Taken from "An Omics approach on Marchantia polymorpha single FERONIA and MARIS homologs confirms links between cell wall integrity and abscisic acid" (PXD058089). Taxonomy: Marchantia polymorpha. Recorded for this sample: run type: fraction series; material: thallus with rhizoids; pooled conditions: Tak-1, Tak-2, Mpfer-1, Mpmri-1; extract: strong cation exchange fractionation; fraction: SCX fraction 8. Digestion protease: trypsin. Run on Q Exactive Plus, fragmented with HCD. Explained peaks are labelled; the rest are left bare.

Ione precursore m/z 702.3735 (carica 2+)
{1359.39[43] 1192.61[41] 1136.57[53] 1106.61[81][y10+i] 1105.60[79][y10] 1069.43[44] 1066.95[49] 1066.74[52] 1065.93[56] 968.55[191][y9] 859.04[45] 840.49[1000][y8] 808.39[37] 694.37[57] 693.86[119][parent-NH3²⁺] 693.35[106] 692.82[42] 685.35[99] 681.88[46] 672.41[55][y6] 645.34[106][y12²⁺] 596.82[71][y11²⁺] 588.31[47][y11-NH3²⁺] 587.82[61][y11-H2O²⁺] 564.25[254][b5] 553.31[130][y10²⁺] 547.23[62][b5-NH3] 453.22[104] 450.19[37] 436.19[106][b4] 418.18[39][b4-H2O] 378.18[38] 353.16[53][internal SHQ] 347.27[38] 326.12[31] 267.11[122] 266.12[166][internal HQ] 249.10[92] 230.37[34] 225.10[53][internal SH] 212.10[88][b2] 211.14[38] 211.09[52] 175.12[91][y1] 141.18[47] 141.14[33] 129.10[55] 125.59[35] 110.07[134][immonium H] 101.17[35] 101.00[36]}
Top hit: NPSHQPAPISVTR
Match confidence: 99%
Also possible: -
Modifications: none | Chemical formula: C60H98N20O19 | Calculated monoisotopic mass: 1402.7317 Da | Explained intensity: 65% | Cleavages seen: 7 of 12 | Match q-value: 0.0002 | From protein: Uncharacterized protein (AXG93_2584s1480, A0A176VGN8) | Organism: Marchantia polymorpha | Observed mass: 1402.732 Da